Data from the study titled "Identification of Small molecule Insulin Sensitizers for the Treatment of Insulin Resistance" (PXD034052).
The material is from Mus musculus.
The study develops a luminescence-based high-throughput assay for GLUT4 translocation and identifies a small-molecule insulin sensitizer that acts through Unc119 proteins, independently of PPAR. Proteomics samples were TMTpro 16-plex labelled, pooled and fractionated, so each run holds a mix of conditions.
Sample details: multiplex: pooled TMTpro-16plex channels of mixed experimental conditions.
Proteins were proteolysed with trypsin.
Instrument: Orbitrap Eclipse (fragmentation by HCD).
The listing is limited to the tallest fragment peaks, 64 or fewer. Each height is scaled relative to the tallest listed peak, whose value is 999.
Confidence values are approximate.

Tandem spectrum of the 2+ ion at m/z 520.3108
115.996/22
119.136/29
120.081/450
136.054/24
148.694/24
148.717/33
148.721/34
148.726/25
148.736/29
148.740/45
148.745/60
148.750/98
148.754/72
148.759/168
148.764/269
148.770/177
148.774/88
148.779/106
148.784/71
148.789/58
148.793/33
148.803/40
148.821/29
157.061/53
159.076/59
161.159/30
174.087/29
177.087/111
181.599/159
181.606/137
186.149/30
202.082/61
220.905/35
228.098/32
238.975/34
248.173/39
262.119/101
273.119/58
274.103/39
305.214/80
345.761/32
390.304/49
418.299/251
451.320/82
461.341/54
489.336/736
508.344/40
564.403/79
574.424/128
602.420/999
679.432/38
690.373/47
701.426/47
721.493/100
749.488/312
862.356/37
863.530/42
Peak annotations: 120.081 is immonium F; 159.076 is y2-H2O; 174.087 is internal NS-CO; 177.087 is y2; 202.082 is internal NS; 262.119 is internal FN; 273.119 is y3-H2O; 274.103 is y3-NH3; 305.214 is cleaved tag; 390.304 is a1; 418.299 is b1; 461.341 is a2; 489.336 is b2; 574.424 is a3; 602.420 is b3; 721.493 is a4; 749.488 is b4; 863.530 is b5
Leading candidate: [+304.2071]-LALFNSA
Match confidence: strong, 95%
Other possibilities: n/a
Modifications: a TMTpro tag on the N-terminus
Precursor error: +3.5 ppm
Bond coverage: 5 of 6
Observed mass: 1038.607 Da
Order taken from the database: S6-A7